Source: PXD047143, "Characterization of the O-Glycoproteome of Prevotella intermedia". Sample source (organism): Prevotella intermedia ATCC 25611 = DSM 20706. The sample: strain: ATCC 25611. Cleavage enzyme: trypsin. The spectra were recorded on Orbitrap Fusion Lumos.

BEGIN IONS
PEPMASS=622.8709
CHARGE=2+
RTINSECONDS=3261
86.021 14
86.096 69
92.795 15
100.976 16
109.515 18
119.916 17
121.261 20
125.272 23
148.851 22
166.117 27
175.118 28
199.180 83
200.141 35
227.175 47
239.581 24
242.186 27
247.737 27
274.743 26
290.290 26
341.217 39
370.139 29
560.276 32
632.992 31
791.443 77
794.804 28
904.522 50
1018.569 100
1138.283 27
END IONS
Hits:
#1 IINIIQDFIR (fairly confident)
Mods: none
Molecular formula: C58H97N15O15
Calculated monoisotopic mass: 1243.7289 Da
Matched intensity: 50%
Bonds covered: 4 of 9
Neutral mass: 1243.727 Da
Residues whose order the peaks leave open: I5-I9
Fragment ions: 175.118 = y1, 791.443 = y6, 904.522 = y7, 1018.569 = y8, 227.175 = b2, 341.217 = b3, 199.180 = a2, 86.096 = immonium L/I